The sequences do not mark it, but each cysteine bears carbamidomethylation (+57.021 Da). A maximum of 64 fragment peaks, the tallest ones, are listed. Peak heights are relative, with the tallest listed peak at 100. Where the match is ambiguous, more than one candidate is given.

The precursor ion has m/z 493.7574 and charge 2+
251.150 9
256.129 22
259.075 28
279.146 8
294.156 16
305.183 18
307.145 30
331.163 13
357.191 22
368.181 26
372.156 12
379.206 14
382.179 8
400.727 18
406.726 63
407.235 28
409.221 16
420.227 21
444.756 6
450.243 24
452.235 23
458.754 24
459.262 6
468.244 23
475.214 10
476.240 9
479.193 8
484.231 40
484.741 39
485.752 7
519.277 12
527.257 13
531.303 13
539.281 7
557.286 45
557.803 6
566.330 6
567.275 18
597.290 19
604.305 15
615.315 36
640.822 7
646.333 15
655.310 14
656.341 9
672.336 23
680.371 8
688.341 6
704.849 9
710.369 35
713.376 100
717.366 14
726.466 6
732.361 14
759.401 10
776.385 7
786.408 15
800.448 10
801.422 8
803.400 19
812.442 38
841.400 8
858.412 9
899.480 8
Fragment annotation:
- y2, 307.145
- y3, 420.227
- y4, 557.286
- y4^2, 279.146
- y6, 713.376
- y6^2, 357.191
- y7, 812.442
- y7^2, 406.726
- y8, 899.480
- y8^2, 450.243
- b4, 331.163
- b7, 680.371
- b3-H2O, 256.129
- int. GVH, 294.156
Best hit: SSVGVHICK
Posterior probability: 99%
Calculated mass: 985.5015 Da
Explained intensity: 36%
Bonds covered: 7 of 8
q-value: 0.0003
Species: Myxococcus xanthus
Neutral mass: 985.500 Da
Peptide ends: one end was not made by the enzyme
Order not fixed by the main ion series: C8-K9

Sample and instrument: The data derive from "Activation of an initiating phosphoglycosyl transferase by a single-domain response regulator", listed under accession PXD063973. Species of origin: Myxococcus xanthus DK 1622. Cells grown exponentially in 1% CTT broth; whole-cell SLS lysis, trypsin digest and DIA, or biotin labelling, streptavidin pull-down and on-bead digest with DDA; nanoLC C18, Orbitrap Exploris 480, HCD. The sample: strain: DK1622 background; material: cells. The proteins underwent trypsin digestion. The instrument was Orbitrap Exploris 480, and the fragmentation method was HCD.